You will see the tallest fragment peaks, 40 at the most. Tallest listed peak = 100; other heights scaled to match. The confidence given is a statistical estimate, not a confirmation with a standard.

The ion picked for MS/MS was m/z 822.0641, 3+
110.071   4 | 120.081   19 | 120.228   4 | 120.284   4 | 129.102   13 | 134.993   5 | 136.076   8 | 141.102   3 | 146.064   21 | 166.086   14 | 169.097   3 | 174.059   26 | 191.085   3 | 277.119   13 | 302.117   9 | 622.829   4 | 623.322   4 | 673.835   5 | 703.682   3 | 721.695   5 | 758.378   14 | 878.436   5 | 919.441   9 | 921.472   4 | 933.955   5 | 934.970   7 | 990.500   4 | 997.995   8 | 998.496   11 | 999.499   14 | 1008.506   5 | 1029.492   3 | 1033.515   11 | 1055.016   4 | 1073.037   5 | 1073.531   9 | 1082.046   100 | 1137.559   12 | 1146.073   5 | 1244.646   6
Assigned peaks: 166.086: y1, 1244.646: y9, 622.829: y9²⁺, 997.995: y15²⁺, 1033.515: y16²⁺, 1082.046: y17²⁺, 721.695: y17³⁺, 1146.073: y18²⁺, 174.059: b1, 302.117: b2, 277.119: y2-H2O, 1073.037: y17-H2O²⁺, 1073.531: y17-NH3²⁺, 1137.559: y18-NH3²⁺, 146.064: a1, 141.102: PA-CO internal, 169.097: PA internal, 120.081: imm F, 136.076: imm Y, 998.496: y15²⁺ isotope
Top hit: [Acetyl]-MQPASAKWYDRRDYVFIEF
Confidence in the match: good, 90%
Formula: C115H162N28O31S | Monoisotopic mass: 2463.1682 Da | Error: +0.9 ppm | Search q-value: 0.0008 | Protein: Prostaglandin E synthase 3 (PTGES3, Q15185) | Residues: 1-19 | Order not shown by the fragments: S5-D10, R11-E18

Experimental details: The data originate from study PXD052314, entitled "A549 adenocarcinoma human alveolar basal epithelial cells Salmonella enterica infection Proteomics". Organisms in this study: Escherichia coli and Homo sapiens. Recorded for this sample: strain: A549; material: cells. No protease was added before measurement. Acquisition details: instrument Orbitrap Exploris 480, fragmentation HCD.